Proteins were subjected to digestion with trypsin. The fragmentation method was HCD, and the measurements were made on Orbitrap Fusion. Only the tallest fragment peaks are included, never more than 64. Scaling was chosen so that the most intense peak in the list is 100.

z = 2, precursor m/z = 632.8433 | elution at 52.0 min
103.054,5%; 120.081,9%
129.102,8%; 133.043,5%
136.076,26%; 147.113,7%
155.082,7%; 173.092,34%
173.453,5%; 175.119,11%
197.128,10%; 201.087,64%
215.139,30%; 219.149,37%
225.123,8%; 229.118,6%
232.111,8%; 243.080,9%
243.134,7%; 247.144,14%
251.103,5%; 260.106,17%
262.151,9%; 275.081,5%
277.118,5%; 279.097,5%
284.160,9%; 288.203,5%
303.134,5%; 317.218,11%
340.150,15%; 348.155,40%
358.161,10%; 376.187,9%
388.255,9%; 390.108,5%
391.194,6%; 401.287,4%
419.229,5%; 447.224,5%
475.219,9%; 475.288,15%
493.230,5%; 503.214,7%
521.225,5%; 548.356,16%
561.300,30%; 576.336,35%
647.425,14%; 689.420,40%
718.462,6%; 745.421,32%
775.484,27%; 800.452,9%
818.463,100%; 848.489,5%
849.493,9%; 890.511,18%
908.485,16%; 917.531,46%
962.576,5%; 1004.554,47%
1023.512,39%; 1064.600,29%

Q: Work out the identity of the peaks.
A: F immonium at 120.081, y1-H2O at 129.102, y1 at 147.113, a2 at 173.092, int(IT-H2O) at 197.128, b2 at 201.087, int(IT) at 215.139, int(FV-CO) at 219.149, int(VE) at 229.118, int(FV) at 247.144, int(EF) at 277.118, y3 at 317.218, b3 at 348.155, int(EFV) at 376.187, y4 at 388.255, a4 at 419.229, b4 at 447.224, y5 at 475.288, y6 at 576.336, y7 at 689.420, y8-H2O at 800.452, y8 at 818.463, y9 at 917.531, y10 at 1064.600

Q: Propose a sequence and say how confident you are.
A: AEFVEITSAGLK
ID confidence: near certain
Probable second peptide in the scan: EIDYIAGIESR/2 at m/z 633.32, with y1 at 175.119, b2 at 243.134, y2 at 262.151, b3 at 358.161, y3 at 391.194, b4 at 521.225, y5 at 561.300, y7 at 745.421, y8 at 908.485, y9 at 1023.512